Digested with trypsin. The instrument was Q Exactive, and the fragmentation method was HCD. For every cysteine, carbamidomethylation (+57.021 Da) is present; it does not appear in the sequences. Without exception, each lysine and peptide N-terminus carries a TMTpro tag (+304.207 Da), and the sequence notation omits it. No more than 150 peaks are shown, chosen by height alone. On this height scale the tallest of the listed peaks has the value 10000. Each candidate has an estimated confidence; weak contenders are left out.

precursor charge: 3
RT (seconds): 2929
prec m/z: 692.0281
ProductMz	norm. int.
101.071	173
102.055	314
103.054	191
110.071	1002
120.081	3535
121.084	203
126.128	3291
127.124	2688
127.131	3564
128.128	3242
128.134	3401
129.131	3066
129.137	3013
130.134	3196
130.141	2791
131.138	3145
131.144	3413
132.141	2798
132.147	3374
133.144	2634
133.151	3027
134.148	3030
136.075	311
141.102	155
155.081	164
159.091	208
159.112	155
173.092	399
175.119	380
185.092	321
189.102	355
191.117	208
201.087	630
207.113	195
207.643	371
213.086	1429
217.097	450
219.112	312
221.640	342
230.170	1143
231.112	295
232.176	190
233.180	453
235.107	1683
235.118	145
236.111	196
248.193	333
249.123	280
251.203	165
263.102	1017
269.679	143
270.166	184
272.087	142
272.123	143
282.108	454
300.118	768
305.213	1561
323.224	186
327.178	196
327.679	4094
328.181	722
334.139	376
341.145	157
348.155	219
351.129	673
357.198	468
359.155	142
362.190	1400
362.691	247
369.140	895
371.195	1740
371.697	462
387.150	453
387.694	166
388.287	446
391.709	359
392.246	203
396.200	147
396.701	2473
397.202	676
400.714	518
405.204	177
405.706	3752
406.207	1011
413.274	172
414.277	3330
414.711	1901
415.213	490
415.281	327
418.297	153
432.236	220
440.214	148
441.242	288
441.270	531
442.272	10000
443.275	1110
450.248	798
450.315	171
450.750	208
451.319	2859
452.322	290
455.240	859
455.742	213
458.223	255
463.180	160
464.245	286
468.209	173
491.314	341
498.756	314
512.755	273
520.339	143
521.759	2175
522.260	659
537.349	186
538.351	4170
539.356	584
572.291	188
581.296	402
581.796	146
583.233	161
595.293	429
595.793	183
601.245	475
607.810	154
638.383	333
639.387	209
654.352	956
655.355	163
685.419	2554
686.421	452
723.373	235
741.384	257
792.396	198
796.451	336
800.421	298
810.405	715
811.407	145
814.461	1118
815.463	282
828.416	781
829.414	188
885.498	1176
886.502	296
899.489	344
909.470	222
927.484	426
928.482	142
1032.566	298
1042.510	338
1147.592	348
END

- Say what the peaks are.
  451.319 -> y1 +K, 538.351 -> y2 +S, 269.679 -> y2^2, 685.419 -> y3 +F, 814.461 -> y4 +E, 885.498 -> y5 +A, 1032.566 -> y6 +F, 1147.592 -> y7 +N[Deamidated], 442.272 -> b1 +H, 221.640 -> b1^2, 270.166 -> b2^2 +P, 654.352 -> b3 +D, 327.679 -> b3^2, 741.384 -> b4 +S, 371.195 -> b4^2, 828.416 -> b5 +S, 414.711 -> b5^2, 927.484 -> b6 +V, 464.245 -> b6^2, 1042.510 -> b7 +N[Deamidated], 521.759 -> b7^2, 595.293 -> b8^2 +F, 520.339 -> y2-H2O, 796.451 -> y4-H2O, 723.373 -> b4-H2O, 362.190 -> b4-H2O^2, 810.405 -> b5-H2O, 405.706 -> b5-H2O^2, 909.470 -> b6-H2O, 455.240 -> b6-H2O^2, 512.755 -> b7-H2O^2, 414.277 -> a1, 800.421 -> a5, 899.489 -> a6, 173.092 -> internal AE-CO, 185.092 -> internal PD-CO, 191.117 -> internal FA-CO, 201.087 -> internal AE, 207.113 -> internal FS-CO, 213.086 -> internal PD, 217.097 -> internal FS-H2O, 219.112 -> internal FA, 235.107 -> internal FS, 263.102 -> internal N[Deamidated]F, 282.108 -> internal PDS-H2O, 300.118 -> internal PDS, 334.139 -> internal N[Deamidated]FA, 348.155 -> internal FAE, 387.150 -> internal PDSS, 463.180 -> internal N[Deamidated]FAE, 601.245 -> internal PDSSVN[Deamidated], 102.055 -> imm. E, 110.071 -> imm. H, 120.081 -> imm. F, 305.213 -> intact tag, 126.128 -> reporter ion, 127.124 -> reporter ion, 127.131 -> reporter ion, 128.128 -> reporter ion, 128.134 -> reporter ion, 129.131 -> reporter ion, 129.137 -> reporter ion, 130.134 -> reporter ion, 130.141 -> reporter ion, 131.138 -> reporter ion, 131.144 -> reporter ion, 132.141 -> reporter ion, 132.147 -> reporter ion, 133.144 -> reporter ion, 133.151 -> reporter ion, 134.148 -> reporter ion, 121.084 -> imm. F+i, 236.111 -> internal FS+i, 328.181 -> b3^2+i, 362.691 -> b4-H2O^2+i, 371.697 -> b4^2+i, 406.207 -> b5-H2O^2+i, 415.213 -> b5^2+i, 415.281 -> a1+i, 443.275 -> b1+i, 452.322 -> y1+i, 455.742 -> b6-H2O^2+i, 522.260 -> b7^2+i, 539.356 -> y2+i, 595.793 -> b8^2+i, 655.355 -> b3+i, 686.421 -> y3+i, 811.407 -> b5-H2O+i, 815.463 -> y4+i, 829.414 -> b5+i, 886.502 -> y5+i, 928.482 -> b6+i

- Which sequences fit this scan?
  HPDSSVN[Deamidated]FAEFSK
Conf.: firm

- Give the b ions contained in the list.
  b1, b2, b3, b4, b5, b6, b7 and b8.

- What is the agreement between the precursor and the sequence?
  m/z calculated: 692.0294. Resulting error: -1.9 ppm.

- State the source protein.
  High mobility group protein B2 (HMGB2, P26583), residues 31 to 43.

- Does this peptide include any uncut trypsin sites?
  Missed cleavages: none.